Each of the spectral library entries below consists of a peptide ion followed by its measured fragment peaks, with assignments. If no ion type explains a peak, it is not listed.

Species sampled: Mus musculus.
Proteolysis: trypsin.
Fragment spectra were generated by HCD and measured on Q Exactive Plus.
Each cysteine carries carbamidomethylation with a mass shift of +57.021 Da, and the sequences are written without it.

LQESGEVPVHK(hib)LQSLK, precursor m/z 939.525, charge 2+
110.072,7 = imm H
129.102,6 = y1-H2O
130.087,5 = y1-NH3
147.113,10 = y1
187.072,12 = internal-GE
225.124,19 = b2-NH3
242.151,50 = b2
258.109,14 = internal-QE
260.197,6 = y2
274.104,18 = internal-ESG
286.142,6 = internal-GEV
334.188,6 = internal-PVH
345.140,4 = internal-QES
347.230,13 = y3
352.198,8 = internal-HK(hib)
354.169,4 = b3-NH3
371.194,16 = b3
373.176,5 = internal-SGEV
403.146,8 = internal-ESGE
457.280,4 = y4-H2O
475.286,7 = y4
548.322,18 = internal-PVHK(hib)
568.347,12 = y9²⁺
588.375,15 = y5
593.345,5 = internal-HK(hib)LQ
617.882,5 = y10²⁺
626.281,4 = b6-H2O
644.292,7 = b6
661.408,18 = internal-PVHK(hib)L
743.357,4 = b7
789.464,17 = internal-PVHK(hib)LQ
802.507,22 = y6
818.954,5 = y14²⁺
874.475,5 = y15-NH3²⁺
1038.639,5 = y8
1117.672,6 = y9-H2O
1135.688,100 = y9
1234.764,16 = y10
1290.663,6 = b11
1363.806,4 = y11
1420.813,10 = y12
1507.859,10 = y13
1636.905,6 = y14
Match confidence: 0.90

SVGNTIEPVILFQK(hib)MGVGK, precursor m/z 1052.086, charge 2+
129.103,22 = y1-H2O
159.113,100 = a2
169.134,35 = internal-PV-CO
172.072,25 = internal-GN
187.108,60 = b2
187.145,40 = internal-TI-CO
197.129,59 = internal-PV
198.088,14 = internal-NT-H2O
204.135,48 = y2
215.139,27 = internal-TI
216.099,29 = internal-NT
227.176,25 = internal-IL
243.134,17 = internal-IE
244.130,21 = b3
255.109,70 = internal-GNT-H2O
273.120,78 = internal-GNT
310.213,60 = internal-PVI
326.173,22 = internal-EPV
358.172,15 = b4
360.225,56 = y4
389.219,18 = internal-LFQ
423.298,36 = internal-PVIL
439.258,15 = internal-IEPV
441.208,52 = b5-H2O
442.197,27 = b5-NH3
459.220,37 = b5
490.268,32 = internal-FQK(hib)
491.267,76 = y5
554.296,21 = b6-H2O
555.282,17 = b6-NH3
570.367,19 = internal-PVILF
603.353,27 = internal-LFQK(hib)
684.324,15 = b7-NH3
698.428,35 = internal-PVILFQ
705.399,68 = y6
816.434,30 = y7-NH3
833.458,32 = y7
980.529,59 = y8
1093.610,49 = y9
1206.697,30 = y10
1402.818,73 = y12
Match confidence: 0.90